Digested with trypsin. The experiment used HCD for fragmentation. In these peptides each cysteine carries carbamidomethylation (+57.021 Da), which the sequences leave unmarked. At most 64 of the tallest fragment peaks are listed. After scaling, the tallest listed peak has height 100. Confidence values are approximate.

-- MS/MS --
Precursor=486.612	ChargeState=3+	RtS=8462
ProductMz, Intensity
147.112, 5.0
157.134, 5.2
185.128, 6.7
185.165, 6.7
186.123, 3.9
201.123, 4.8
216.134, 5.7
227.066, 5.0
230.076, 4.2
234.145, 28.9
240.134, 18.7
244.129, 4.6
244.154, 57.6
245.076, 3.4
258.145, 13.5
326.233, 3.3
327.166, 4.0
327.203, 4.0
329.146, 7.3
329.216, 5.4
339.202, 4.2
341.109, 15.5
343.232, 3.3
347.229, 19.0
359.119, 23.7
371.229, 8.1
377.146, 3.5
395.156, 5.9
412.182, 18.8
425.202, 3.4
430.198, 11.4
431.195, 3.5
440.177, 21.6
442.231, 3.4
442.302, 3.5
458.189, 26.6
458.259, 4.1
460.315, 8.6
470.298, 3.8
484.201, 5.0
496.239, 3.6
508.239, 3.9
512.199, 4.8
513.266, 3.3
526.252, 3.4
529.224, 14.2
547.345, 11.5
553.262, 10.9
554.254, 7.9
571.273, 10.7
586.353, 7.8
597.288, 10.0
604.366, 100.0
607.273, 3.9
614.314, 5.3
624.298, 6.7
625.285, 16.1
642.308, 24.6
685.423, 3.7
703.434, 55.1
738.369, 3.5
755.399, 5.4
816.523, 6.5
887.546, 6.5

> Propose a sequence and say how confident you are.
EDNVIAIVGSLLSK [0.99]

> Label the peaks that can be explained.
m/z 147.11: y1
m/z 234.15: y2
m/z 347.23: y3
m/z 460.32: y4
m/z 547.35: y5
m/z 604.37: y6
m/z 703.43: y7
m/z 816.52: y8
m/z 887.55: y9
m/z 245.08: b2
m/z 359.12: b3
m/z 458.19: b4
m/z 571.27: b5
m/z 642.31: b6
m/z 755.40: b7
m/z 216.13: y2-H2O
m/z 329.22: y3-H2O
m/z 442.30: y4-H2O
m/z 586.35: y6-H2O
m/z 685.42: y7-H2O
m/z 227.07: b2-H2O
m/z 341.11: b3-H2O
m/z 440.18: b4-H2O
m/z 553.26: b5-H2O
m/z 624.30: b6-H2O
m/z 625.29: b6-NH3
m/z 738.37: b7-NH3
m/z 614.31: a6
m/z 157.13: int. IA-CO
m/z 185.13: int. IA
m/z 201.12: int. SL
m/z 230.08: int. DN
m/z 240.13: int. GSL-H2O
m/z 244.13: int. VGS
m/z 258.15: int. GSL
m/z 327.20: int. NVI
m/z 329.15: int. DNV
m/z 371.23: int. GSLL
m/z 442.23: int. DNVI

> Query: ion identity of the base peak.
m/z 604.366 is due to y6, that is, the last 6 residues (GSLLSK), charge 1+.

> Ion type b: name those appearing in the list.
b2, b3, b4, b5, b6 and b7.